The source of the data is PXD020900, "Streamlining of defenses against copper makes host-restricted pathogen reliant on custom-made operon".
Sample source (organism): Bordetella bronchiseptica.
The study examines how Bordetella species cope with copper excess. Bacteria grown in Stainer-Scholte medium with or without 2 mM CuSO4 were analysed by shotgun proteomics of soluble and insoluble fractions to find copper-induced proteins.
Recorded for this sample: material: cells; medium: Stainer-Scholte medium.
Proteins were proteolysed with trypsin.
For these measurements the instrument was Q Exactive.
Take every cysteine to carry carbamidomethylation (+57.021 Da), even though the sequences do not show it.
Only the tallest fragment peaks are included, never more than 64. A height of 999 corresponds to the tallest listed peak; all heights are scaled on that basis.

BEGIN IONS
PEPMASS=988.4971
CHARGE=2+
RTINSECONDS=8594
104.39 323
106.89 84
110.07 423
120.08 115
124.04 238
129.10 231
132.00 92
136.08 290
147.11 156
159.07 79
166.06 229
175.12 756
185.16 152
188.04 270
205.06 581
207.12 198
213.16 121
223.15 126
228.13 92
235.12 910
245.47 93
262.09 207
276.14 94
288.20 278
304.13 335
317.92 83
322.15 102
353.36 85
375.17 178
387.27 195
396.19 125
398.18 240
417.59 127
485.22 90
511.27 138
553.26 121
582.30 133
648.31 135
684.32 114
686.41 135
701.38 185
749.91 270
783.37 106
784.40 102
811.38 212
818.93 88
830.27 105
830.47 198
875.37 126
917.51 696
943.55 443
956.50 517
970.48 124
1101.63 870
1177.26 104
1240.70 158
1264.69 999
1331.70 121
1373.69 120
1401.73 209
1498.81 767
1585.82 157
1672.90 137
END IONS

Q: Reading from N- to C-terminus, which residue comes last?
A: Arginine (R)

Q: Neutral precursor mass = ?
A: By the relation M = (m/z − 1.00728) × 2, M is 1974.980 Da.

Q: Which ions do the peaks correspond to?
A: 175.12 [y1 +R], 288.20 [y2 +L], 387.27 [y3 +V], 686.41 [y6 +GLE], 830.47 [y8 +GS], 917.51 [y9 +S], 1101.63 [y11 +LA], 1264.69 [y12 +Y], 1401.73 [y13 +H], 701.38 [y13 2+], 1498.81 [y14 +P], 749.91 [y14 2+], 1585.82 [y15 +S], 1672.90 [y16 +S], 205.06 [b2 +GM(+15.99)], 304.13 [b3 +V], 875.37 [b8], 648.31 [b7-CH4SO], 811.38 [b8-CH4SO], 276.14 [a3], 956.50 [parent-CH4SO 2+], 159.07 [internal AS], 185.16 [internal VL-CO], 207.12 [internal PH-CO], 213.16 [internal VL], 235.12 [internal PH], 322.15 [internal SPH], 398.18 [internal PHY], 485.22 [internal SPHY], 511.27 [internal PHYL], 110.07 [Imm-H], 136.08 [Imm-Y]

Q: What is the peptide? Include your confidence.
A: GM(+15.99)VSSPHYLASGSGLEVLR (0.99)

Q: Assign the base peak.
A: The peak at m/z 1264.69 is y12: the last 12 residues (YLASGSGLEVLR), charge 1+.

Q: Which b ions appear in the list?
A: b2, b3 and b8.